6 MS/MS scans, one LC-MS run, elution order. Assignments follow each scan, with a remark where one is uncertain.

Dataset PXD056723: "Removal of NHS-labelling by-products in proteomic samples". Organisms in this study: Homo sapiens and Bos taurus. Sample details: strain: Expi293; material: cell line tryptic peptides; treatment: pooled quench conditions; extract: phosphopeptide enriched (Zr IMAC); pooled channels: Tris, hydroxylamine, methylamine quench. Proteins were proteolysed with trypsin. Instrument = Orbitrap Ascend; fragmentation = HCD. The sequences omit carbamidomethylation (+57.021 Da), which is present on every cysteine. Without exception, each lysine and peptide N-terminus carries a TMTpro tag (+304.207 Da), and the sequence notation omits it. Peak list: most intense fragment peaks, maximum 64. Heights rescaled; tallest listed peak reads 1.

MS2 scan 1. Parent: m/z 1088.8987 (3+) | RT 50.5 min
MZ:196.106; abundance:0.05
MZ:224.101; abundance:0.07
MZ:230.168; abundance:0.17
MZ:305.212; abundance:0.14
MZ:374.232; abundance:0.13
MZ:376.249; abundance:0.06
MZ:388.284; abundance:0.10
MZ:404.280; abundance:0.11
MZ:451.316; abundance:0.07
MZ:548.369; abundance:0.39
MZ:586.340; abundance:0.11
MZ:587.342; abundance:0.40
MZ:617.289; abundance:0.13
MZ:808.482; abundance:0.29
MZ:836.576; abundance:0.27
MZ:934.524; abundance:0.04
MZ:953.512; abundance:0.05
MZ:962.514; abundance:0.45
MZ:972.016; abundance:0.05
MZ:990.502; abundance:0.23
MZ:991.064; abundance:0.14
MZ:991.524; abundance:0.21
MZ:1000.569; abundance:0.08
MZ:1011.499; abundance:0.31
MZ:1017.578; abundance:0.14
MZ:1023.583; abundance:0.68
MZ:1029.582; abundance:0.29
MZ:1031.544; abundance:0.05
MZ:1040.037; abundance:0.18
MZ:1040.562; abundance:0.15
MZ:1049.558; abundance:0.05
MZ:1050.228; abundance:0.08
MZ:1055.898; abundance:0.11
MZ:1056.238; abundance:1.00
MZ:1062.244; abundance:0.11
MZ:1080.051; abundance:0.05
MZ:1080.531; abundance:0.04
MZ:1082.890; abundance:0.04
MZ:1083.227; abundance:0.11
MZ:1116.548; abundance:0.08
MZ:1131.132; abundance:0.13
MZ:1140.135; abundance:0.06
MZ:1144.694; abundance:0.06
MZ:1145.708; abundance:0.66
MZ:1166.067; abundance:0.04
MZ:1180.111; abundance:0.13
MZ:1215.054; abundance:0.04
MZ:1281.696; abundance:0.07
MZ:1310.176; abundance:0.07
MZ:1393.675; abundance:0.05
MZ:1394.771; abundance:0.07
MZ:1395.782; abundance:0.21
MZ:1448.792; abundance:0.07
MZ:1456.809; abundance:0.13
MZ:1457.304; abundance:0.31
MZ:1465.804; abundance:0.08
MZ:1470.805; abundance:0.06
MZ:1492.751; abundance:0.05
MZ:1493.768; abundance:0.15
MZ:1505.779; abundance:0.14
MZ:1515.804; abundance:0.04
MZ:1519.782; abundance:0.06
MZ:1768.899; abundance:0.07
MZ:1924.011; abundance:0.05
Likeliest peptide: VKPET[+79.9663]PPRQSHS[+79.9663]GSISPYPK - 30%; alternatively VKPET[+79.9663]PPRQS[+79.9663]HSGSISPYPK - 25%; alternatively VKPET[+79.9663]PPRQSHSGSIS[+79.9663]PYPK - 20%; alternatively VKPET[+79.9663]PPRQSHSGS[+79.9663]ISPYPK - 10%
The doubt is over which residue is modified.
Neutral mass: 3263.674 Da
Ion assignments (top candidate): 451.32 y1; 548.37 y2; 808.48 y4; 1011.50 y15++; 1215.05 y18++; 404.28 b1; 836.58 b2; 1924.01 y15-H3PO4; 962.51 y15-H3PO4++; 1166.07 y18-H3PO4++; 1145.71 b5-H3PO4; 1080.05 b14-H3PO4++; 1180.11 b16-H3PO4++; 1310.18 b18-H3PO4++; 1056.24 parent-H3PO4+++; 1082.89 parent-H2O+++; 1083.23 parent-NH3+++; 305.21 cleaved tag

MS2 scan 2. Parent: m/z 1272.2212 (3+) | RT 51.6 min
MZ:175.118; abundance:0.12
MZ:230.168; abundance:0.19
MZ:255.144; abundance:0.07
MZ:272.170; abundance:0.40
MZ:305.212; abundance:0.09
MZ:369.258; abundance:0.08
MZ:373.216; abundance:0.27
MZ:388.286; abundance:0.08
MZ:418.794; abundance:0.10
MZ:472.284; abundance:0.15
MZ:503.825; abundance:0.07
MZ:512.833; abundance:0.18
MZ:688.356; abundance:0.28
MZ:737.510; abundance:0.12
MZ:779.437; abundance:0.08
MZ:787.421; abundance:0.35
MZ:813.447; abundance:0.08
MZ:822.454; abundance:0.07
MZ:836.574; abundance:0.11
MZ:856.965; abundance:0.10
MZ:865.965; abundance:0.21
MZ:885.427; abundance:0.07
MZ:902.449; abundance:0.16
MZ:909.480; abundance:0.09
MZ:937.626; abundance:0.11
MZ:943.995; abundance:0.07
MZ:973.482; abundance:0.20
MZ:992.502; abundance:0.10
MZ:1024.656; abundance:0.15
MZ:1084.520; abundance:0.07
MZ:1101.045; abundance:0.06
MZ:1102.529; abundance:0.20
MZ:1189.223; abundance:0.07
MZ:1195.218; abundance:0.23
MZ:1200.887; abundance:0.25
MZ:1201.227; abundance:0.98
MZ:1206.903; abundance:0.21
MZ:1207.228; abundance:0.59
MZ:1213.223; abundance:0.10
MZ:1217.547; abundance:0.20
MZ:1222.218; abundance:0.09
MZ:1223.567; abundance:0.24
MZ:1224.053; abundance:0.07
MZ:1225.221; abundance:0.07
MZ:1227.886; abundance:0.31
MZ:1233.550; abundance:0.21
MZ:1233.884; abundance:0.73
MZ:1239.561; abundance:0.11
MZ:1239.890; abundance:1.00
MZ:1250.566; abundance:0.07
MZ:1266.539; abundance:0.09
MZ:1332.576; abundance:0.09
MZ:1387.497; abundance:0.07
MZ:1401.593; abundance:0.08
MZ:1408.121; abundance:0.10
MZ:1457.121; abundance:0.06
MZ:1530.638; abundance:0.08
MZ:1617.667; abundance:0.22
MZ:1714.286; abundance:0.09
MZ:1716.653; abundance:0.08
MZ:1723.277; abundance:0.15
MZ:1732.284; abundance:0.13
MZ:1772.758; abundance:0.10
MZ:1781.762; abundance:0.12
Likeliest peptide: KVTSPSSSSSSSSS[+79.9663]DSES[+79.9663]DDEADVSEVTPR - 30%; alternatively KVTSPSS[+79.9663]SSSSSSSDSES[+79.9663]DDEADVSEVTPR - 10%; alternatively KVTSPS[+79.9663]SSSSSSSSDSES[+79.9663]DDEADVSEVTPR - 10%; alternatively KVTSPSSS[+79.9663]SSSSSSDSES[+79.9663]DDEADVSEVTPR - 10%; alternatively none of these - 40%
The doubt is over which residue is modified.
Neutral mass: 3813.642 Da
Ion assignments (top candidate): 175.12 y1; 272.17 y2; 373.22 y3; 472.28 y4; 688.36 y6; 787.42 y7; 902.45 y8; 973.48 y9; 1102.53 y10; 1217.55 y11; 1332.58 y12; 737.51 b1; 369.26 b1++; 836.57 b2; 418.79 b2++; 937.63 b3; 1024.66 b4; 512.83 b4++; 822.45 b11++; 865.97 b12++; 909.48 b13++; 255.14 y2-NH3; 885.43 y8-NH3; 1084.52 y10-H2O; 1401.59 y13-H3PO4; 1530.64 y14-H3PO4; 1617.67 y15-H3PO4; 503.83 b4-H2O++; 813.45 b11-H2O++; 856.97 b12-H2O++; 944.00 b14-H3PO4++; 1250.57 b19-H3PO4++; 1408.12 b22-H3PO4++; 1239.56 parent-H3PO4+++; 1266.54 parent-NH3+++; 305.21 cleaved tag

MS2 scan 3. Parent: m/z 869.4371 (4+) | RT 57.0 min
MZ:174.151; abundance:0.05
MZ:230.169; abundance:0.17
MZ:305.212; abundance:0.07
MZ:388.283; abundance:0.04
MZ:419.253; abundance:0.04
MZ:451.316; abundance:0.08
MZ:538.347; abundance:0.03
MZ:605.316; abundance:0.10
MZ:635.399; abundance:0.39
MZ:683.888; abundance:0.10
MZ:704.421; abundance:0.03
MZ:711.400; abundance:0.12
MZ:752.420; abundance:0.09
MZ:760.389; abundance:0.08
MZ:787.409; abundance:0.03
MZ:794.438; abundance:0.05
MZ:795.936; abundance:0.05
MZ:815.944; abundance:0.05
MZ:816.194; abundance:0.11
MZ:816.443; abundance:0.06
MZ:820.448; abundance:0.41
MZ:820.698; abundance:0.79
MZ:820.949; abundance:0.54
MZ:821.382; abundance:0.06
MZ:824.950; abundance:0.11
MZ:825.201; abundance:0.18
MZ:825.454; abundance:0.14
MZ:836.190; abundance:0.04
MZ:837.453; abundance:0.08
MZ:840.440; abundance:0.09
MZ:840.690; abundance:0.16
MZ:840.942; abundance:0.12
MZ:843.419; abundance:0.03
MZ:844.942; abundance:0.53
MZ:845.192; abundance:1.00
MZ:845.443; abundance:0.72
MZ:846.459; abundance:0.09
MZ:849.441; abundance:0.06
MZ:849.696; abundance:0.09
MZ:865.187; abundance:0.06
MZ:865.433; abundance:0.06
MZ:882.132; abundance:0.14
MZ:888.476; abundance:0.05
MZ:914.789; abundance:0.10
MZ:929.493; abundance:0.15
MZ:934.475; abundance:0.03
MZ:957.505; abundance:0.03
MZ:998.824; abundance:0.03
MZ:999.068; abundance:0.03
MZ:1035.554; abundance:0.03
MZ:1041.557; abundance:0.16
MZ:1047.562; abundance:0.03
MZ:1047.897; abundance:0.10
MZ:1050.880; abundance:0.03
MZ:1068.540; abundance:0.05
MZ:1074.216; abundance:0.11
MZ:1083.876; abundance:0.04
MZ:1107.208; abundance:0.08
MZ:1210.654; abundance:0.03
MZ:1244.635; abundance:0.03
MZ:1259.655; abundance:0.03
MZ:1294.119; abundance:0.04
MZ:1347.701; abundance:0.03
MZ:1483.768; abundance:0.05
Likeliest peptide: NADSEIKHSTPS[+79.9663]PTRYSLS[+79.9663]PSK - 80%; alternatively NADSEIKHSTPS[+79.9663]PTRYS[+79.9663]LSPSK - 10%
The doubt is over which residue is modified.
Neutral mass: 3473.719 Da
Ion assignments (top candidate): 451.32 y1; 538.35 y2; 635.40 y3; 760.39 y10++; 419.25 b1; 605.32 b3; 821.38 b5; 934.48 b6; 683.89 b7++; 752.42 b8++; 795.94 b9++; 846.46 b10++; 704.42 y4-H3PO4; 711.40 y10-H3PO4++; 843.42 y12-H3PO4++; 837.45 b10-H2O++; 929.49 b12-H3PO4++; 844.94 parent-H3PO4++++; 305.21 cleaved tag; 845.19 parent-H3PO4++++ isotope; 845.44 parent-H3PO4++++ 2nd isotope

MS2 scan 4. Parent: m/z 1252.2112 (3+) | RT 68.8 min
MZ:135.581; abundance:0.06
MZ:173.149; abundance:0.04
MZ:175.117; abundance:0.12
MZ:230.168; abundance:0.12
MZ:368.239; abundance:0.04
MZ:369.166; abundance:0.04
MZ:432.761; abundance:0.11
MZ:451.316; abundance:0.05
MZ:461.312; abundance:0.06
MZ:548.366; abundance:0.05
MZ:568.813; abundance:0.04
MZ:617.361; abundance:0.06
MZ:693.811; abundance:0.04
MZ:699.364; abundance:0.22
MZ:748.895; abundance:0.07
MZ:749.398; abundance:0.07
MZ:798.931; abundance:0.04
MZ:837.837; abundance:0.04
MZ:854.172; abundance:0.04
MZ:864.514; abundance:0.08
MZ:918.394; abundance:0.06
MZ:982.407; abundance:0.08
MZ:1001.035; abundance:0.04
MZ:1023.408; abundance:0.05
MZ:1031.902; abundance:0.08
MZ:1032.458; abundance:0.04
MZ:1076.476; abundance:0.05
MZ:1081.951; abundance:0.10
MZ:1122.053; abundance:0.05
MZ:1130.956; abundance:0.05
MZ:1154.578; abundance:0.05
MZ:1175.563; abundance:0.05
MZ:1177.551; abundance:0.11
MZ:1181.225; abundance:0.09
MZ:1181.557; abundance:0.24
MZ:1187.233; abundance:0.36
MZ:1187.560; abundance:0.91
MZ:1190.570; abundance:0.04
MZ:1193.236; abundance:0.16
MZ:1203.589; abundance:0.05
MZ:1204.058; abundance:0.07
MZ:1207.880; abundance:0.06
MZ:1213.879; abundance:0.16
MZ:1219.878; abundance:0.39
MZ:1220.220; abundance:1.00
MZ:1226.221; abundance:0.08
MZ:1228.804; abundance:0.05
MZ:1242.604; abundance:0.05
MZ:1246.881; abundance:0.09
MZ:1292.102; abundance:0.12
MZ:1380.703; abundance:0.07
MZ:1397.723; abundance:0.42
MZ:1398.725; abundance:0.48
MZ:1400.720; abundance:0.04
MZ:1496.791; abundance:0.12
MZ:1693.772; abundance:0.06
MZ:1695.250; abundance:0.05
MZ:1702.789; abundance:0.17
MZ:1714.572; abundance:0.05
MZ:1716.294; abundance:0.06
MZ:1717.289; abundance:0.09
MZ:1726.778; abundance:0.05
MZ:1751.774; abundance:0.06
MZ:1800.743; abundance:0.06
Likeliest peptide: RSS[+79.9663]TS[+79.9663]GDTEEEEEEEVVPFSSDEQKR - 25%; alternatively RS[+79.9663]STS[+79.9663]GDTEEEEEEEVVPFSSDEQKR - 20%; alternatively RSS[+79.9663]TSGDT[+79.9663]EEEEEEEVVPFSSDEQKR - 10%; alternatively RSS[+79.9663]T[+79.9663]SGDTEEEEEEEVVPFSSDEQKR - 10%; alternatively none of these - 35%
The doubt is over which residue is modified.
Neutral mass: 3753.612 Da
Ion assignments (top candidate): 175.12 y1; 368.24 y3++; 864.51 y4; 432.76 y4++; 1397.72 y9; 699.36 y9++; 1496.79 y10; 748.90 y10++; 461.31 b1; 1380.70 y9-NH3; 617.36 b3-H3PO4; 837.84 b12-H3PO4++; 749.40 y10++ isotope; 1398.73 y9 isotope

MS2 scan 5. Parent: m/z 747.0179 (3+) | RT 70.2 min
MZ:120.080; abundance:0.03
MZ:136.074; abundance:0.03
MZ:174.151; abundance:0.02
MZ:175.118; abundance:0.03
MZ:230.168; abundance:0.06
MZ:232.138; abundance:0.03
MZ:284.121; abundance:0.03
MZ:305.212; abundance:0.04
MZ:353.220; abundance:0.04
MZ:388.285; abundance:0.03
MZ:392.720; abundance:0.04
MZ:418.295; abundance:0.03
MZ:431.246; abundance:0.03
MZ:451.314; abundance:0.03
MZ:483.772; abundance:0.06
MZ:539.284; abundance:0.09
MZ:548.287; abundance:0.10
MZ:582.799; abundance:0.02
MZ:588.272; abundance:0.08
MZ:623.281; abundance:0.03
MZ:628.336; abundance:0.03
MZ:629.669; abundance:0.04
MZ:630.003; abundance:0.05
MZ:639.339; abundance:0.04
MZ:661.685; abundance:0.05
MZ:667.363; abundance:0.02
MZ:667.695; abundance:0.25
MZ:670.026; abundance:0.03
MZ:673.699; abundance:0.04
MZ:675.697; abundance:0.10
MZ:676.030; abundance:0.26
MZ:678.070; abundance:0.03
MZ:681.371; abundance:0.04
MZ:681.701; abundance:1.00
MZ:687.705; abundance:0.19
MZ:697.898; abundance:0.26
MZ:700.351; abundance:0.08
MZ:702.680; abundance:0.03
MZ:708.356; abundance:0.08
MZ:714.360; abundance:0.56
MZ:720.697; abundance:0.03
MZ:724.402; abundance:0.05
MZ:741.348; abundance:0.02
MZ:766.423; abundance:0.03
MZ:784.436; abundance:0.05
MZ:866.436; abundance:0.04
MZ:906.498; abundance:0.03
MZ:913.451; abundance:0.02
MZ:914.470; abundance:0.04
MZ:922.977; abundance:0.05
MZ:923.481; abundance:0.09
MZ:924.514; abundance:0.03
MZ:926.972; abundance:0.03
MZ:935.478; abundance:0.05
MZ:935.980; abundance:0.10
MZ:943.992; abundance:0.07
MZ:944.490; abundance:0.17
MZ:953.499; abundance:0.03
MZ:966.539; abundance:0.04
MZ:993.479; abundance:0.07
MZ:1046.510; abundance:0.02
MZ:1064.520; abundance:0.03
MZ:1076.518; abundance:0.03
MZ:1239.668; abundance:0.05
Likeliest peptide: LMRSS[+79.9663]TDS[+79.9663]LPGELRGR - 45%; alternatively LMRS[+79.9663]STDS[+79.9663]LPGELRGR - 40%; alternatively none of these - 15%
The doubt is over which residue is modified.
Neutral mass: 2238.032 Da
Ion assignments (top candidate): 175.12 y1; 232.14 y2; 784.44 y7; 392.72 y7++; 1064.52 y9; 418.30 b1; 353.22 b3++; 588.27 b7++; 766.42 y7-H2O; 966.54 y9-H3PO4; 1046.51 y9-H2O; 483.77 y9-H3PO4++; 431.25 b5-H3PO4++; 539.28 b7-H3PO4++; 714.36 parent-H3PO4+++; 741.35 parent-NH3+++; 284.12 internal PGE; 305.21 cleaved tag

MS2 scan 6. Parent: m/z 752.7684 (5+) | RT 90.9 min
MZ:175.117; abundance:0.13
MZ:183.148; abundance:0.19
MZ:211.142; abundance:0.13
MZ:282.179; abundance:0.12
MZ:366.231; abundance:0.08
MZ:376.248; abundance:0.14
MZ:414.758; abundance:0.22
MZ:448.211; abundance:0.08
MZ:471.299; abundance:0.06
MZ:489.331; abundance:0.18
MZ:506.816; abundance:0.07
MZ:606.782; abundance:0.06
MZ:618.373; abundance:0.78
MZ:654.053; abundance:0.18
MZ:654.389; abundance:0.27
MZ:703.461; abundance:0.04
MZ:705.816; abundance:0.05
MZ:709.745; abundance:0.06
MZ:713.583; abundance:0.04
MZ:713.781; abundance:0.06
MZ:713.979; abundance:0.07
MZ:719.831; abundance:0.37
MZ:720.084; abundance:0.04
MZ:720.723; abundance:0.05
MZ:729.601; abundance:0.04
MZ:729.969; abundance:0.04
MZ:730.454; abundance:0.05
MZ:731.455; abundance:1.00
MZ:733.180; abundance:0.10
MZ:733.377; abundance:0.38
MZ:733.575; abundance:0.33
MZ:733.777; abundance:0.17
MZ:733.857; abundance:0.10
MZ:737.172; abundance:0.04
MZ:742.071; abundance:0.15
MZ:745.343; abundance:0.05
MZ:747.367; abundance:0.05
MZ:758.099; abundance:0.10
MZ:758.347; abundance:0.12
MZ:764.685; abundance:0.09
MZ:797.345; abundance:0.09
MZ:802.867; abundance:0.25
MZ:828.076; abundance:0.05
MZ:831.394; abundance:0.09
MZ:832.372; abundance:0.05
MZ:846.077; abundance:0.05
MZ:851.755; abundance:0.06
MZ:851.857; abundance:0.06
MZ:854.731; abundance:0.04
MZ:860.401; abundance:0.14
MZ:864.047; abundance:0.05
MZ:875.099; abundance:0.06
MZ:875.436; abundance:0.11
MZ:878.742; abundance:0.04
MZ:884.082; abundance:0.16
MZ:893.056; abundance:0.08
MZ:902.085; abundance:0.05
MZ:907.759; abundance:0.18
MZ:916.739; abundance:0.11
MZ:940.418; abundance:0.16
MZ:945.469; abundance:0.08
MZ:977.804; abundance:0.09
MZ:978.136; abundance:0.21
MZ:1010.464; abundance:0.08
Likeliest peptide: ALELPLAASSIPRPRT[+79.9663]PS[+79.9663]PESHRSPAEGSER - 50%; alternatively ALELPLAAS[+79.9663]SIPRPRTPS[+79.9663]PESHRSPAEGSER - 30%; alternatively ALELPLAASS[+79.9663]IPRPRTPS[+79.9663]PESHRSPAEGSER - 20%
The doubt is over which residue is modified.
Neutral mass: 3758.806 Da
Ion assignments (top candidate): 175.12 y1; 448.21 y4; 745.34 y7; 832.37 y8; 606.78 y11++; 719.83 y13++; 851.86 y15++; 797.35 y20+++; 864.05 y22+++; 893.06 y23+++; 916.74 y24+++; 940.42 y25+++; 1010.46 y27+++; 376.25 b1; 489.33 b2; 618.37 b3; 731.46 b4; 802.87 y15-H3PO4++; 703.46 a4; 733.18 parent-H3PO4^5; 183.15 internal LP-CO; 211.14 internal LP; 282.18 internal PLA; 733.38 parent-H3PO4^5 isotope; 733.58 parent-H3PO4^5 2nd isotope; 733.78 parent-H3PO4^5 3rd isotope